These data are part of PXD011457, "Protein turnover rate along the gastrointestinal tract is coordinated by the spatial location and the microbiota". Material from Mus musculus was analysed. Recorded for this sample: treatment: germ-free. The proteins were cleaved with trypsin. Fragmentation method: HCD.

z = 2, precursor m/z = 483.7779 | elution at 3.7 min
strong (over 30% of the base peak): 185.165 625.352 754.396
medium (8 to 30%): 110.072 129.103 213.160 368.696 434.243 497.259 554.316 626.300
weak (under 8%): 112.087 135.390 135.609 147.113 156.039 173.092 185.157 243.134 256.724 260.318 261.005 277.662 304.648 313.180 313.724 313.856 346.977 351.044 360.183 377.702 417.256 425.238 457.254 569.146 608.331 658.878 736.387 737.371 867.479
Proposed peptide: VIEAHRNK
Conf.: high
Modified residues: none | Elemental formula: C41H71N15O12 | Calculated mass: 965.5407 Da | Precursor mass error: +0.6 ppm | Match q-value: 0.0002 | Protein's organism: Mus musculus | Neutral mass: 965.541 Da
Assignments:
m/z 185.165: a2
m/z 754.396: y6
m/z 625.352: y5
m/z 213.160: b2
m/z 368.696: y6-H2O^2
m/z 434.243: y7^2
m/z 554.316: y4
m/z 110.072: immonium H
m/z 129.103: y1-H2O
m/z 313.180: y5^2
m/z 377.702: y6^2
m/z 736.387: y6-H2O
m/z 737.371: y6-NH3
m/z 243.134: IE internal
m/z 417.256: y3
m/z 277.662: y4^2
m/z 867.479: y7
m/z 147.113: y1
m/z 112.087: immonium R-NH3
m/z 425.238: y7-H2O^2
m/z 608.331: y5-NH3